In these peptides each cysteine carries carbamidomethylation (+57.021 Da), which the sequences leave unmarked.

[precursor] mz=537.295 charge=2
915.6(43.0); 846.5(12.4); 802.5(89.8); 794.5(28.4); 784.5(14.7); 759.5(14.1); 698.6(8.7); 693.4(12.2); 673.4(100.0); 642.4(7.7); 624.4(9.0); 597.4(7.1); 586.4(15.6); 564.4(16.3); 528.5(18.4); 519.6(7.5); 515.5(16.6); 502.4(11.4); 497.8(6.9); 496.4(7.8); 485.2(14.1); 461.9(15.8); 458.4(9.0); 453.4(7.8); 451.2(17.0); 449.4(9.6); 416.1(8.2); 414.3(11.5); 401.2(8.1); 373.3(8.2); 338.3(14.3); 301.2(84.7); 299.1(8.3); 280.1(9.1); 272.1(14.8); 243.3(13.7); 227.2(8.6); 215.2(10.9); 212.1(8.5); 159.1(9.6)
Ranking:
1) SALESTALPGK	0.99
Mods: none
Formula: C46H80N12O17
Theoretical neutral mass: 1072.5764 Da
Share of listed intensity explained: 61%
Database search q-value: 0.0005
Stretches of unproven order: S1-A2, P9-K11
Interpreted peaks: 159.1 [b2] | 243.3 [y5^2+] | 272.1 [b3] | 301.2 [y3] | 373.3 [a4] | 401.2 [b4] | 414.3 [y4] | 458.4 [y9^2+] | 485.2 [y5] | 528.5 [p-H2O^2+] | 586.4 [y6] | 642.4 [b7-H2O] | 673.4 [y7] | 802.5 [y8] | 915.6 [y9]

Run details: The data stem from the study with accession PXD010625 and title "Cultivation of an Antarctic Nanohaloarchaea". Sample conditions: run type: fraction series; organism: Candidatus Nanohaloarchaeum antarcticus with Halorubrum lacusprofundi (enrichment co-culture); material: cells (whole cell protein extract); extract: SDS-PAGE gel slice, in-gel trypsin digest; fraction: gel slice 175-315 kDa. Proteins were proteolysed with trypsin. Recorded on Orbitrap Fusion Lumos. Fragment masses are of low resolution, good to about 0.5 m/z.